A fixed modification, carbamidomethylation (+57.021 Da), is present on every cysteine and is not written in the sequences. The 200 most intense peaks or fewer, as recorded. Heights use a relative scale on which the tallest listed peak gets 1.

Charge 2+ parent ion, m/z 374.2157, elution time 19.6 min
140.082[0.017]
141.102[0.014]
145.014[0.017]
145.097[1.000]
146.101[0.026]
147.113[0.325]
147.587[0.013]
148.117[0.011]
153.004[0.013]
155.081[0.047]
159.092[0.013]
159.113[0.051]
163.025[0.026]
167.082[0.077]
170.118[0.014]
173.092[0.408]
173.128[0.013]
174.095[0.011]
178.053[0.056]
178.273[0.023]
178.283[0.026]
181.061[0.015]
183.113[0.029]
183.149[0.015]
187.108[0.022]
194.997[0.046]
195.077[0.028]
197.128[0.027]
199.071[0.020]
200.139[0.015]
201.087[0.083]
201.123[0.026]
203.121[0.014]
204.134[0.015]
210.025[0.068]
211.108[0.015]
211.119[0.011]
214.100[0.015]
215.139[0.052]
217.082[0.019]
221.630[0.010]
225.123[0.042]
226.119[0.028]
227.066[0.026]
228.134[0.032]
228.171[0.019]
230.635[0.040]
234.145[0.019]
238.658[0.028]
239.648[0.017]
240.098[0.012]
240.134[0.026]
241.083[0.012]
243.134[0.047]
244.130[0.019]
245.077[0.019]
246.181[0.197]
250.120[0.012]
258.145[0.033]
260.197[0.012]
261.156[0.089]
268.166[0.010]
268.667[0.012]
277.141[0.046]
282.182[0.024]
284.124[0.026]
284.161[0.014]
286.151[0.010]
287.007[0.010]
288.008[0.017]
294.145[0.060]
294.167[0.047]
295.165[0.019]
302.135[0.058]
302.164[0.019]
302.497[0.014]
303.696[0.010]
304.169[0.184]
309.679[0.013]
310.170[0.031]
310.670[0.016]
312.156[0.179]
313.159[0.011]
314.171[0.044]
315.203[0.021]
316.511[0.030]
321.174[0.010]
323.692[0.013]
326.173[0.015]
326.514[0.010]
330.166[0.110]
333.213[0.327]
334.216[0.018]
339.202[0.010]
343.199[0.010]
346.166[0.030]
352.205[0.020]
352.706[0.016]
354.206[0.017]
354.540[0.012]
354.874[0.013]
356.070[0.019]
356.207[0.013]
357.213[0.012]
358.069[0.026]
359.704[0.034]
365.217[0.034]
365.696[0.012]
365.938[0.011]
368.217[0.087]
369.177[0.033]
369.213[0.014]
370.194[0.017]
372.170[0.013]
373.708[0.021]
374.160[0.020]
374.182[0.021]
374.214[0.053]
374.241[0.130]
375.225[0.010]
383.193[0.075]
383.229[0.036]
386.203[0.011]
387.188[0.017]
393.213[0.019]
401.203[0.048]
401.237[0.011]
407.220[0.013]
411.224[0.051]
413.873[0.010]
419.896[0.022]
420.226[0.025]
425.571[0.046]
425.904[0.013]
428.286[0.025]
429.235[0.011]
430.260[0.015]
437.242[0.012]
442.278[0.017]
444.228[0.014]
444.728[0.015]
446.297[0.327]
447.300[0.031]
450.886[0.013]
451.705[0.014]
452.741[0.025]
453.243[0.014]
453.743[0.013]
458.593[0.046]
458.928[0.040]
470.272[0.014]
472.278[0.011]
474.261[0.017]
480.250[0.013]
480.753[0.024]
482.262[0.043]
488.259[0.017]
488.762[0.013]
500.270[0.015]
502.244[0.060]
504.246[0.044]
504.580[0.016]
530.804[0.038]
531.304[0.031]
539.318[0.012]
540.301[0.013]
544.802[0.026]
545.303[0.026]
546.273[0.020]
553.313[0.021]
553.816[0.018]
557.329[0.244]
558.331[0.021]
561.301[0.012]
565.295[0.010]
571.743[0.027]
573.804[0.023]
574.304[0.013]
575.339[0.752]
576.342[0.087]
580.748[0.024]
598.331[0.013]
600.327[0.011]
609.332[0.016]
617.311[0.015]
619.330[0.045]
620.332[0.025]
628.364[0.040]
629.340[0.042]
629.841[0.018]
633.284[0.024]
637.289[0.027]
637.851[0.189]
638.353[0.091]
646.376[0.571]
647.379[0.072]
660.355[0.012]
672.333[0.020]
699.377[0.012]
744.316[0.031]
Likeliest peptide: TAELSVK
Confidence in the match: 99%
Next best: none found
Calculated mass: 746.4174 Da | Precursor error: -0.8 ppm | Share of listed intensity explained: 57% | Protein match: Centlein (CNTLN, Q9NXG0) | Protein positions: 1004-1010 | Precursor neutral mass: 746.417 Da | Stretches of unproven order: none
Ion assignments: 147.113 is y1; 246.181 is y2; 333.213 is y3; 446.297 is y4; 575.339 is y5; 646.376 is y6; 323.692 is y6²⁺; 173.092 is b2; 302.135 is b3; 228.171 is y2-H2O; 315.203 is y3-H2O; 428.286 is y4-H2O; 215.139 is y4-NH3²⁺; 557.329 is y5-H2O; 628.364 is y6-H2O; 155.081 is b2-H2O; 284.124 is b3-H2O; 145.097 is a2; 374.214 is prec²⁺; 159.113 is int(SV-CO); 173.128 is int(LS-CO); 183.113 is int(LS-H2O); 187.108 is int(SV); 201.087 is int(AE); 201.123 is int(LS); 225.123 is int(EL-H2O); 243.134 is int(EL); 312.156 is int(ELS-H2O); 314.171 is int(AEL); 330.166 is int(ELS); 401.203 is int(AELS); 429.235 is int(ELSV); 146.101 is a2+i; 148.117 is y1+i; 174.095 is b2+i; 313.159 is int(ELS-H2O)+i; 334.216 is y3+i; 447.300 is y4+i; 558.331 is y5-H2O+i; 576.342 is y5+i; 647.379 is y6+i

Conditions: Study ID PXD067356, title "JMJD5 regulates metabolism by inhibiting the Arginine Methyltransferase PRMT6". The study's record names Homo sapiens and Mus musculus. Conditions of this sample: genotype: JMJD5 catalytically dead mutant. Peptides were produced with trypsin as the protease. Tandem mass spectra were obtained on Orbitrap Fusion Lumos by means of HCD fragmentation.